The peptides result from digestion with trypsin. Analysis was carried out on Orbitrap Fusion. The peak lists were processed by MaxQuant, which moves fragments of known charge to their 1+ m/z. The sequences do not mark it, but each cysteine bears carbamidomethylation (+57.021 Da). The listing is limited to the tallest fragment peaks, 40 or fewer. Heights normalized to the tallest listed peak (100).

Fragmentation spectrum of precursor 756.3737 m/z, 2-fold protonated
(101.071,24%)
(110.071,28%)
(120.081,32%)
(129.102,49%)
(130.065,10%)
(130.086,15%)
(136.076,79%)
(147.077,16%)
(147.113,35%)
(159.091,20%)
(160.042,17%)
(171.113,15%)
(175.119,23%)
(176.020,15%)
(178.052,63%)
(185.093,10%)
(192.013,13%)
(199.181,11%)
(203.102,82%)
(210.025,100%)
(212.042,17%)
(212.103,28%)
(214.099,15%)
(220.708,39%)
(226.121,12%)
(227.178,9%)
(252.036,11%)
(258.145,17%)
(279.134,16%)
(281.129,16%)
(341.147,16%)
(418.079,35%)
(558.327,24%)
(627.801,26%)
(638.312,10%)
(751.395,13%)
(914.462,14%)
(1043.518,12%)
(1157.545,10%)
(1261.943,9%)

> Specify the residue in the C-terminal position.
K (lysine).

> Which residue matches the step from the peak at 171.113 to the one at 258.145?
The gap comes to 87.032. The residue that fits is serine (S), residue mass 87.032.

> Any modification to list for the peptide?
Negative.

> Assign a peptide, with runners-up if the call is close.
LGSPNEYIDYAAAK (prob. 0.99)

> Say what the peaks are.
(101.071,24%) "unknown"
(110.071,28%) "unknown"
(120.081,32%) "unknown"
(129.102,49%) "y1-H2O"
(130.065,10%) "unknown"
(130.086,15%) "y1-NH3"
(136.076,79%) "Imm-Y"
(147.077,16%) "unknown"
(147.113,35%) "y1"
(159.091,20%) "unknown"
(160.042,17%) "unknown"
(171.113,15%) "b2"
(175.119,23%) "unknown"
(176.020,15%) "unknown"
(178.052,63%) "unknown"
(185.093,10%) "unknown"
(192.013,13%) "unknown"
(199.181,11%) "unknown"
(203.102,82%) "unknown"
(210.025,100%) "unknown"
(212.042,17%) "unknown"
(212.103,28%) "unknown"
(214.099,15%) "unknown"
(220.708,39%) "unknown"
(226.121,12%) "unknown"
(227.178,9%) "unknown"
(252.036,11%) "unknown"
(258.145,17%) "b3"
(279.134,16%) "unknown"
(281.129,16%) "unknown"
(341.147,16%) "internal-PNE"
(418.079,35%) "unknown"
(558.327,24%) "unknown"
(627.801,26%) "y11²⁺"
(638.312,10%) "y6"
(751.395,13%) "y7"
(914.462,14%) "y8"
(1043.518,12%) "y9"
(1157.545,10%) "y10"
(1261.943,9%) "unknown"